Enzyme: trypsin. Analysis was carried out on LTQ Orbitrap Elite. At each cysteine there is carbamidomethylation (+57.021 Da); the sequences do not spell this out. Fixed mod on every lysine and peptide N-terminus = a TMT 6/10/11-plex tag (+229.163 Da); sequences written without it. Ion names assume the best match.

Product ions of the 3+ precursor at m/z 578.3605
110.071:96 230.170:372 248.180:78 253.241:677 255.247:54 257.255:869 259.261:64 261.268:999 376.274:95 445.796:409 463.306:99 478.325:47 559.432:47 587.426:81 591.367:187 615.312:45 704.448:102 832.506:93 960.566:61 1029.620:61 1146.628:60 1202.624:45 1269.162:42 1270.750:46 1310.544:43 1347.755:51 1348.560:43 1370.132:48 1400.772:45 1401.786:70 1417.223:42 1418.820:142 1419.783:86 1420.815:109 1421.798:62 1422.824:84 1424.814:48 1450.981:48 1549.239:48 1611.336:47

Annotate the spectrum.
- 376.27: y1 +K
- 463.31: y2 +S
- 591.37: y3 +Q
- 704.45: y4 +L
- 832.51: y5 +Q
- 960.57: y6 +Q
- 587.43: b1 +K
- 1029.62: b4 +WQQ
- 559.43: a1
- 230.17: cleaved tag

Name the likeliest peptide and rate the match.
KWQQLQSK
ID confidence: 0.99

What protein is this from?
Pre-mRNA-processing-splicing factor 8 (MGAL_10B064751, A0A8B6ECQ3), residues 31 to 38.

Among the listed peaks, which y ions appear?
y1, y2, y3, y4, y5 and y6.

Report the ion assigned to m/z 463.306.
What appears at m/z 463.306 is y2, namely the last 2 residues (SK), charge 1+.